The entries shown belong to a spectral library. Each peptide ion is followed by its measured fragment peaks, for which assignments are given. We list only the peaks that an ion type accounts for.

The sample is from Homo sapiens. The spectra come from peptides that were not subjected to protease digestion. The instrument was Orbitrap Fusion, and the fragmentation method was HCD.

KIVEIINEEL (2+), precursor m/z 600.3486
- 1068.594 | 48 "b9"
- 939.551 | 36 "b8"
- 810.509 | 24 "b7"
- 696.466 | 58 "b6"
- 617.314 | 25 "y5"
- 583.382 | 59 "b5"
- 555.388 | 17 "a5"
- 535.302 | 38 "b9^2 M+1"
- 534.801 | 29 "b9^2"
- 504.231 | 24 "y4"
- 486.219 | 14 "y4-18"
- 470.297 | 11 "b4"
- 455.288 | 9 "int(IVEI)"
- 373.135 | 15 "int(NEE)"
- 357.177 | 8 "int(INE)"
- 342.202 | 14 "int(IVE)"
- 341.255 | 20 "b3"
- 261.145 | 12 "y2"
- 259.092 | 10 "int(EE)"
- 244.093 | 24 "int(NE)"
- 243.134 | 48 "y2-18"
- 241.082 | 11 "int(EE-18)"
- 229.118 | 16 "int(VE)"
- 228.134 | 11 "int(IN)"
- 226.082 | 11 "int(NE-18)"
- 201.123 | 8 "int(VE-28)"
- 132.102 | 61 "y1"
- 102.055 | 39 "E immonium"
- 86.096 | 100 "L/I immonium"
Posterior probability: 99%